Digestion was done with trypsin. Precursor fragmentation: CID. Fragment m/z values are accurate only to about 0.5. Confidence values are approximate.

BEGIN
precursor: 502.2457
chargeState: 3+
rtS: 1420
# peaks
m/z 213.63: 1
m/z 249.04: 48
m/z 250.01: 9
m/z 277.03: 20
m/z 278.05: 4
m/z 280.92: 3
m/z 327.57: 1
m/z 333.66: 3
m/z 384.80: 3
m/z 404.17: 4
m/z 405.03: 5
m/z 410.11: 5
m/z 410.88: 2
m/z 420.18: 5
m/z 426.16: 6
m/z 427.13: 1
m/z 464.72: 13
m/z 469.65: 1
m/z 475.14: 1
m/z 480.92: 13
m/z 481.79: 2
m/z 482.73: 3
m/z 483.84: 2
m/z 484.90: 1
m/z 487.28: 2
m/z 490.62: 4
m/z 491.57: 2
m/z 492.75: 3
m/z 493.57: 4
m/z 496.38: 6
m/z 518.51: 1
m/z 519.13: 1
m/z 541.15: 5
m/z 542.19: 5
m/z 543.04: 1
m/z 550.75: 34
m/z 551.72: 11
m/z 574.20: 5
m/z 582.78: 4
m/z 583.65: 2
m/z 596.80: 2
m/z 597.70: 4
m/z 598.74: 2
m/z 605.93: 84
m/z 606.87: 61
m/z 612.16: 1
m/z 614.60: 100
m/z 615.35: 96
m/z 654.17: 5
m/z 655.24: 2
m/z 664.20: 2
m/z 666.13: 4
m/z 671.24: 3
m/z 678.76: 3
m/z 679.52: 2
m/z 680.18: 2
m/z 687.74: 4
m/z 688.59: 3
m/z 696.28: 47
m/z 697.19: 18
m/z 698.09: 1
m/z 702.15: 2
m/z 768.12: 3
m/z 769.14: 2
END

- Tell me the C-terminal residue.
  Lysine [K].

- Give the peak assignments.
  426.16: y4 | 541.15: y5 | 654.17: y6 | 384.80: y7²⁺ | 420.18: y8²⁺ | 550.75: y10²⁺ | 614.60: y11²⁺ | 696.28: y12²⁺ | 464.72: y12³⁺ | 277.03: b2 | 405.03: b3 | 666.13: b5 | 482.73: b8²⁺ | 249.04: a2 | 427.13: y4 13C | 655.24: y6 13C

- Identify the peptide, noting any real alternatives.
  LYQNM[Oxidation]ANLDHAAK
Estimated confidence: 99%

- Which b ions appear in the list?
  b2, b3, b5 and b8.

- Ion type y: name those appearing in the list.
  y4, y5, y6, y7, y8, y10, y11 and y12.

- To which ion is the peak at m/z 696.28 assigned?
  Ion y12²⁺ is the peak at m/z 696.28: the last 12 residues (YQNMANLDHAAK), charge 2+.